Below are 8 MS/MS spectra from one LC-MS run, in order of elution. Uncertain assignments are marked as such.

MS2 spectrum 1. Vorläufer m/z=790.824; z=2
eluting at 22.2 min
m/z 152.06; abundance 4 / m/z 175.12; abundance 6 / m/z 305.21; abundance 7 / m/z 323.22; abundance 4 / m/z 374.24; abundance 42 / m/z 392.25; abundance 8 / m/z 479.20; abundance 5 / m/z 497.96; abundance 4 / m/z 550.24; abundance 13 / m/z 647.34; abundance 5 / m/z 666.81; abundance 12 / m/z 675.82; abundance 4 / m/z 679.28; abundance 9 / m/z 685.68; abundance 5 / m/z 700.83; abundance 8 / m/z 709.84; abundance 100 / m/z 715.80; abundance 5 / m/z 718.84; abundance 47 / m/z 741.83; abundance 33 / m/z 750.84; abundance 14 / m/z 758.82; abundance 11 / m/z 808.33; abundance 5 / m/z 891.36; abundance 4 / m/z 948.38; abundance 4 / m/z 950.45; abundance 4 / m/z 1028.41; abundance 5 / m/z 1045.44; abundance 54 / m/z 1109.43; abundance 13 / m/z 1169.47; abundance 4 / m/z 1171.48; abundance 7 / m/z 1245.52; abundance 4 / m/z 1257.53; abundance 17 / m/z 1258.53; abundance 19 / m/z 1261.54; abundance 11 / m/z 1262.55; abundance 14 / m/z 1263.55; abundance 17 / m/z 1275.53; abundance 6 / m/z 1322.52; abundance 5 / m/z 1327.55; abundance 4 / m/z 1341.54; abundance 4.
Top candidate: (+304.21)-S(+79.97)PGM(+15.99)EEAGC(+57.02)SR
Confidence: strong, 95%
Could also be: -
Intensity explained: 30%
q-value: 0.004
Observed mass: 1579.633 Da
Cleavage: one end was not made by the enzyme
What each peak is: 175.12 -> y1, 305.21 -> whole tag, 479.20 -> y4, 550.24 -> y5, 679.28 -> y6, 741.83 -> p-H3PO4²⁺, 758.82 -> p-CH4SO²⁺, 808.33 -> y7, 891.36 -> y8-CH4SO, 948.38 -> y9-CH4SO, 1045.44 -> y10-CH4SO, 1109.43 -> y10

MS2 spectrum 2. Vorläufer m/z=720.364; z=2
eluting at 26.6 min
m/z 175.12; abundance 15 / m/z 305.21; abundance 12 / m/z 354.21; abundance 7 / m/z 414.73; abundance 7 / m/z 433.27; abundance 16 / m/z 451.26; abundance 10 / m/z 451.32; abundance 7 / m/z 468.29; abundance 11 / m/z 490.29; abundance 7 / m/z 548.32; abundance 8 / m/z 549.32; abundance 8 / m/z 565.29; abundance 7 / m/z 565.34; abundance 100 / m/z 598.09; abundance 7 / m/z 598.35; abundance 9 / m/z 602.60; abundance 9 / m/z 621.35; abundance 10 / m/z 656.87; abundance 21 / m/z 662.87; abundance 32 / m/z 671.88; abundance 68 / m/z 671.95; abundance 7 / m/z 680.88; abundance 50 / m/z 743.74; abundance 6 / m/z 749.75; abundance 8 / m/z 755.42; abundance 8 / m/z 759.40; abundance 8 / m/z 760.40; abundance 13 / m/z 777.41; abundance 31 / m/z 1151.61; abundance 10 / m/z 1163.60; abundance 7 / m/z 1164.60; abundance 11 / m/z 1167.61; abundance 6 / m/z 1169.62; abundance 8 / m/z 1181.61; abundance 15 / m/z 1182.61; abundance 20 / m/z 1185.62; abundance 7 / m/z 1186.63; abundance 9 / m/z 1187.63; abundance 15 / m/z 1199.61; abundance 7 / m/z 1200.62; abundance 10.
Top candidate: (+304.21)-QTSSS(+79.97)PPPVR
Confidence: moderate, 80%
Could also be: (+304.21)-QTSS(+79.97)SPPPVR - very weak, 15%
Observed mass: 1438.713 Da
What each peak is (best match): 175.12 -> y1, 305.21 -> whole tag, 354.21 -> y3-NH3, 433.27 -> b1, 451.26 -> y4-NH3, 468.29 -> y4, 548.32 -> y5-NH3, 565.34 -> y5, 621.35 -> b3, 777.41 -> b5-H3PO4

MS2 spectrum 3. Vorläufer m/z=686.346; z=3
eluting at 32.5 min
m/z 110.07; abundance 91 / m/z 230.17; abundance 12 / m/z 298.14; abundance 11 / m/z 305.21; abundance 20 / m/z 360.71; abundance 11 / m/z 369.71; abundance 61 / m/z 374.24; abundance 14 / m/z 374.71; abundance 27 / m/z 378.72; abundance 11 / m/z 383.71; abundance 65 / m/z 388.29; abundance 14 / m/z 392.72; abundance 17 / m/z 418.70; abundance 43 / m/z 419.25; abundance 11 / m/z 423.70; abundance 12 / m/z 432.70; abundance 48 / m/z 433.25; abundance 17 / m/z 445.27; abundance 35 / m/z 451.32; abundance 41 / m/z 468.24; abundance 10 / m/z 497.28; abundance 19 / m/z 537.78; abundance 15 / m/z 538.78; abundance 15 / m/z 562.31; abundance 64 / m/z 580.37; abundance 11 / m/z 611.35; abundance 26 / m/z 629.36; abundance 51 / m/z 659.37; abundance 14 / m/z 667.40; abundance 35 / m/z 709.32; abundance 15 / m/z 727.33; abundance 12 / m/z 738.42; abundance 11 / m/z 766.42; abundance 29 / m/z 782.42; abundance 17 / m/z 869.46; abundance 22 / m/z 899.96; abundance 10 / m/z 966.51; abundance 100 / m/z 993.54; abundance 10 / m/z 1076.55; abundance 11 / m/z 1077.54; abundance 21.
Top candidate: (+304.21)-S(+79.97)APSHVQPSDSEK(+304.21)
Confidence: very strong, 99%
Could also be: -
Intensity explained: 65%
Observed mass: 2056.016 Da
Cleavage: one end was not made by the enzyme
What each peak is: 110.07 -> immonium H, 305.21 -> whole tag, 383.71 -> b5-H3PO4²⁺, 423.70 -> b5-H2O²⁺, 432.70 -> b5²⁺, 433.25 -> b6-H3PO4²⁺, 445.27 -> b2-H3PO4, 451.32 -> y1, 497.28 -> b7-H3PO4²⁺, 538.78 -> y7-H2O²⁺, 580.37 -> y2, 629.36 -> b4-H3PO4, 667.40 -> y3, 709.32 -> b4-H2O, 727.33 -> b4, 766.42 -> b5-H3PO4, 782.42 -> y4, 869.46 -> y5, 966.51 -> y6, 993.54 -> b7-H3PO4, 1076.55 -> y7-H2O, 1077.54 -> y7-NH3

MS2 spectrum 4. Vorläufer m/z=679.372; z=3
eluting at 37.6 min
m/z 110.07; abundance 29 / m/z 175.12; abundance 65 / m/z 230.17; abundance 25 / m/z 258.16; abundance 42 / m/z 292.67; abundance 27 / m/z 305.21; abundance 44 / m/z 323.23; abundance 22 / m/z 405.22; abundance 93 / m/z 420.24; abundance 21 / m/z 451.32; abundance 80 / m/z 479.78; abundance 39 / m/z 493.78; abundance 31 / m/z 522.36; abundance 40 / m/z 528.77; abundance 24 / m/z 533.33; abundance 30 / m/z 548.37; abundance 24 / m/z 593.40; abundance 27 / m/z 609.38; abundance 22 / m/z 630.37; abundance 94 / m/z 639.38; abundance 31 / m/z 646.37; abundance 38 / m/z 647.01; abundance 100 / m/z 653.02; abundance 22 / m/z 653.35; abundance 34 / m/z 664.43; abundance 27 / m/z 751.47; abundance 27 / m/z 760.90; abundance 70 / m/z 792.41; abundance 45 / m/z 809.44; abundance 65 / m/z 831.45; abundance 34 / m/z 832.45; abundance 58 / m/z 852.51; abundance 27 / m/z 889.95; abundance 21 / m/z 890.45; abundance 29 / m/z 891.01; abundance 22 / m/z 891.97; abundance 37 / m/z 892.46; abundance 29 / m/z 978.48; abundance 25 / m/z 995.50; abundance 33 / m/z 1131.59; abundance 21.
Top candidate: (+304.21)-RVS(+79.97)GHYVTSAAAK(+304.21) at M+1
Confidence: moderate, 70%
Could also be: (+304.21)-RVSGHY(+79.97)VTSAAAK(+304.21) at M+1 - very weak, 25%
Observed mass: 2035.094 Da (M+1 peak)
What each peak is (best match): 110.07 -> immonium H, 305.21 -> whole tag, 451.32 -> y1, 493.78 -> b6-H3PO4²⁺, 522.36 -> y2, 593.40 -> y3, 646.37 -> p-H3PO4³⁺, 664.43 -> y4, 751.47 -> y5, 852.51 -> y6

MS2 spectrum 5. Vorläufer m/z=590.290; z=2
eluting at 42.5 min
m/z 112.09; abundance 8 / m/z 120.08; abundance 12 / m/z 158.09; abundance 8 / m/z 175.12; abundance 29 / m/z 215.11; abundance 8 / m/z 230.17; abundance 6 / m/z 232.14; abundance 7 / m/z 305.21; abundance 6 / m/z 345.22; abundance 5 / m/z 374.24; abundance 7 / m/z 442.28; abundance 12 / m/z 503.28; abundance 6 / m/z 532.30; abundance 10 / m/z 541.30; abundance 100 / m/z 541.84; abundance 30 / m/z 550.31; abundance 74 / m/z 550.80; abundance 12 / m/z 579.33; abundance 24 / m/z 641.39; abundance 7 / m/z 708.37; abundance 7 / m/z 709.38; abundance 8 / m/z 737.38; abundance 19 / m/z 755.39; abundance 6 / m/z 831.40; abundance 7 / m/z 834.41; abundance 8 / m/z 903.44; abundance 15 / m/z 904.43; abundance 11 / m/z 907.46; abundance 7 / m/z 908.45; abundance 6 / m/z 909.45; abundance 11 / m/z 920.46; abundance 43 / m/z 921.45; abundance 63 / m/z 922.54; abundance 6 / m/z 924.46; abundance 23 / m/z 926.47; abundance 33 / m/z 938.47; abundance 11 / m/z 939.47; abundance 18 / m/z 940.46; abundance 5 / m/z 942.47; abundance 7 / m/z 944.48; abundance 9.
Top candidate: (+304.21)-S(+79.97)ESFIGR
Confidence: very strong, 99%
Could also be: -
Intensity explained: 34%
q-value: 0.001
Observed mass: 1178.565 Da
Cleavage: one end was not made by the enzyme
What each peak is: 112.09 -> immonium R-NH3, 120.08 -> immonium F, 158.09 -> y1-NH3, 175.12 -> y1, 215.11 -> y2-NH3, 232.14 -> y2, 305.21 -> whole tag, 345.22 -> y3, 503.28 -> b2-H3PO4, 541.30 -> p-H3PO4²⁺, 579.33 -> y5, 708.37 -> y6, 737.38 -> b4-H3PO4

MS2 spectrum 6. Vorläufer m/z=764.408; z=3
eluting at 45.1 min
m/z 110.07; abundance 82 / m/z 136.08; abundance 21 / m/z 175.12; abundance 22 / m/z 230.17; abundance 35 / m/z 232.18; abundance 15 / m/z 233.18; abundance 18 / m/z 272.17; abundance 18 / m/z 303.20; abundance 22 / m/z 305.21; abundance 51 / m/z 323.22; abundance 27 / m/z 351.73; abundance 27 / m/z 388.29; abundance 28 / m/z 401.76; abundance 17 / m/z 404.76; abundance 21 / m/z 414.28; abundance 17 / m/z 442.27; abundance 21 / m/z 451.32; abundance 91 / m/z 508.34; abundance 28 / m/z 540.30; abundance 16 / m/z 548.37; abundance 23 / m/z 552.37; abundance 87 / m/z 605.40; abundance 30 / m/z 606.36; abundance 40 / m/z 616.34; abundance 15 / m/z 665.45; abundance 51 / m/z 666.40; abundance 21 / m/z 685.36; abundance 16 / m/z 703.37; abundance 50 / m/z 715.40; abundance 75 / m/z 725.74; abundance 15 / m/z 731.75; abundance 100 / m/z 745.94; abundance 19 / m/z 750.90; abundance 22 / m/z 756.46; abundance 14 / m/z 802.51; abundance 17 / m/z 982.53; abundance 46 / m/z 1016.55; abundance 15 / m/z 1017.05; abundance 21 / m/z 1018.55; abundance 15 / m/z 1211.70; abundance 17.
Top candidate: (+304.21)-HSSSPLS(+79.97)PGGPTHLTK(+304.21)
Confidence: very strong, 99%
Could also be: -
Intensity explained: 59%
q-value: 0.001
Observed mass: 2290.202 Da
What each peak is: 110.07 -> immonium H, 305.21 -> whole tag, 401.76 -> y4²⁺, 414.28 -> a1, 442.27 -> b1, 451.32 -> y1, 540.30 -> b8-H3PO4²⁺, 552.37 -> y2, 606.36 -> y9²⁺, 616.34 -> b3, 665.45 -> y3, 685.36 -> b4-H2O, 703.37 -> b4, 731.75 -> p-H3PO4³⁺, 745.94 -> y12-H3PO4²⁺, 802.51 -> y4, 982.53 -> b7-H3PO4, 1211.70 -> y9

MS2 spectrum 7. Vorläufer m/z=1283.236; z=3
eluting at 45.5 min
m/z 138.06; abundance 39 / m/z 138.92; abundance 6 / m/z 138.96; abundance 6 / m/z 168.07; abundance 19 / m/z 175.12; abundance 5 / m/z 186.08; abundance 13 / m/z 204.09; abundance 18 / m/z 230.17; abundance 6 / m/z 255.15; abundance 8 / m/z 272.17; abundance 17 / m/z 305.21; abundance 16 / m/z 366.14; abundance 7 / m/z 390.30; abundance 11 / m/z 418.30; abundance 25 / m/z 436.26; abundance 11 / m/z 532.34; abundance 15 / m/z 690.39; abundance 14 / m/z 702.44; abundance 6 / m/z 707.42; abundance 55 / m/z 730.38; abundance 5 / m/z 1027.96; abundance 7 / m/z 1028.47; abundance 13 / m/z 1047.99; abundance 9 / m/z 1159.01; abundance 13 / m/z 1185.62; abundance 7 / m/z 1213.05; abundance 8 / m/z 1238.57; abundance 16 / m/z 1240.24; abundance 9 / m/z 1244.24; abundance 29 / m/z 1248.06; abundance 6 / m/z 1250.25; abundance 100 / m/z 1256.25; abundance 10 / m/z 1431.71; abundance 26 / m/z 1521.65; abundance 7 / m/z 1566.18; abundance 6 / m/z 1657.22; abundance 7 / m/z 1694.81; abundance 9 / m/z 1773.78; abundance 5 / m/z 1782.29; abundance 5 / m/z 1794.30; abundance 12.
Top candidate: (+304.21)-LNSSSS(+79.97)SSSNSSNEREDFDSTSSSSSTPPLQPR at M+2
Confidence: very weak, 15%
Could also be: (+304.21)-LNSSS(+79.97)SSSSNSSNEREDFDSTSSSSSTPPLQPR at M+2 - very weak, 15%; (+304.21)-LNSSSSS(+79.97)SSNSSNEREDFDSTSSSSSTPPLQPR at M+2 - very weak, 10%; (+304.21)-LNSS(+79.97)SSSSSNSSNEREDFDSTSSSSSTPPLQPR at M+2 - very weak, 10%
Observed mass: 3846.686 Da (M+2 peak)
What each peak is (best match): 175.12 -> y1, 255.15 -> y2-NH3, 272.17 -> y2, 305.21 -> whole tag, 390.30 -> a1, 418.30 -> b1, 436.26 -> int(PPLQ), 532.34 -> b2, 690.39 -> y6-NH3, 707.42 -> y6, 1027.96 -> b17-H3PO4²⁺, 1028.47 -> b17-H3PO4²⁺ iso1, 1159.01 -> b19-H3PO4²⁺, 1431.71 -> y14, 1521.65 -> y29-H3PO4²⁺

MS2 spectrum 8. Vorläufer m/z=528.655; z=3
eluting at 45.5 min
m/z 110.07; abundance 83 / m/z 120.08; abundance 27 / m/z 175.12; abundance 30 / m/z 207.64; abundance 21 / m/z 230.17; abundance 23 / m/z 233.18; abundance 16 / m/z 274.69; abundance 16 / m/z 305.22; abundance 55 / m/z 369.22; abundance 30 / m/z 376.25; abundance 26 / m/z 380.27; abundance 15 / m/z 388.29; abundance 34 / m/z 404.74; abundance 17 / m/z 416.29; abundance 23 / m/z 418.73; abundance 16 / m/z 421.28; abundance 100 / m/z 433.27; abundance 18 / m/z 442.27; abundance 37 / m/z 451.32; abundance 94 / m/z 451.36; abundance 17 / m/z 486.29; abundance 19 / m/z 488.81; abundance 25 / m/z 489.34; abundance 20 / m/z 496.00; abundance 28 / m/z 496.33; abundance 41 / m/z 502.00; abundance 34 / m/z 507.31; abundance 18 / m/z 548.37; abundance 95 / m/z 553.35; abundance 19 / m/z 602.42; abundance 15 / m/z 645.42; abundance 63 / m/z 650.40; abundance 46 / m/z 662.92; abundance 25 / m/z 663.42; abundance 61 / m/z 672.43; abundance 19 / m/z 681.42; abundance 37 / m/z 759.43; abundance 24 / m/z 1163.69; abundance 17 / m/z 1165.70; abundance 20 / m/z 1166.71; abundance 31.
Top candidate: (+304.21)-AIIRT(+79.97)PPK(+304.21)
Confidence: very strong, 99%
Could also be: -
Intensity explained: 41%
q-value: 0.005
Observed mass: 1582.943 Da
Cleavage: one end was not made by the enzyme
What each peak is: 274.69 -> y2²⁺, 305.22 -> whole tag, 376.25 -> b1, 421.28 -> b5-H3PO4²⁺, 451.32 -> y1, 489.34 -> b2, 496.00 -> p-H3PO4³⁺, 496.33 -> p-H3PO4³⁺ iso1, 548.37 -> y2, 602.42 -> b3, 645.42 -> y3

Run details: The sample originates from Homo sapiens. Conditions of this sample: strain: HEC-50B; material: cells; time: 12 days culture; extract: phosphopeptides (Fe-NTA enrichment); mixed conditions: wild type and MAPK14 knockout, 2D monolayer and 3D spheroid; fraction: 2. The protease here was trypsin. The spectra come from Orbitrap Exploris 480, and fragmentation was by HCD.